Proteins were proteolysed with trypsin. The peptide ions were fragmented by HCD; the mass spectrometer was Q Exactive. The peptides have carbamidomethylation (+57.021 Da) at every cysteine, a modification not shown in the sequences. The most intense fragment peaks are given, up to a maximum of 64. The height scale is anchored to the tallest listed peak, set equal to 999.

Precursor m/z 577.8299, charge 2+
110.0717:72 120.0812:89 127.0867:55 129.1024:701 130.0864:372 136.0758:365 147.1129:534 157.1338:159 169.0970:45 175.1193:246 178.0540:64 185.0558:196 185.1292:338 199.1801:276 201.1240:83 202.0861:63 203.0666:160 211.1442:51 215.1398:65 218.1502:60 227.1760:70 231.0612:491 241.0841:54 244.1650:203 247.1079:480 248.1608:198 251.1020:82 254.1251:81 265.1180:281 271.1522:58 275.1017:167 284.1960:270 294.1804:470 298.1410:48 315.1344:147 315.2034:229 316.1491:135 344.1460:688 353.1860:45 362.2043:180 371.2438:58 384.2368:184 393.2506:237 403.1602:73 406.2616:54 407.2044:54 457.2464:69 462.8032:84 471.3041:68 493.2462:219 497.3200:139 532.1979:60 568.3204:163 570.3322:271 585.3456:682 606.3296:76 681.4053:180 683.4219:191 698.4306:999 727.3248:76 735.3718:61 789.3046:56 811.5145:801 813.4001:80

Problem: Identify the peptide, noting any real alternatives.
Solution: DDILINRPAK
Match confidence: 99%

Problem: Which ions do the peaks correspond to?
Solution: y1-18 = 129.10, y1-17 = 130.09, y1 = 147.11, PA internal = 169.10, IL-28 internal = 199.18, y2-17 = 201.12, a2 = 203.07, y2 = 218.15, IL internal = 227.18, b2 = 231.06, NR internal = 271.15, y3 = 315.20, a3 = 316.15, b3 = 344.15, INR internal = 384.24, y7^2 = 406.26, y8^2 = 462.80, y4 = 471.30, LINR internal = 497.32, y5-17 = 568.32, y5 = 585.35, y6-17 = 681.41, y6 = 698.43, y7 = 811.51

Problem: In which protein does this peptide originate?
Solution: U3 small nucleolar RNA-associated protein 15 homolog (UTP15, Q8TED0), residues 349 to 358.

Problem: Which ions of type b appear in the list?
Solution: b2 and b3.

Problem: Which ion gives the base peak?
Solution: The signal at m/z 698.4306 is annotated y6: the last 6 residues (INRPAK), charge 1+.

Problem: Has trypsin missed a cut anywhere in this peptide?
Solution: Count: 0.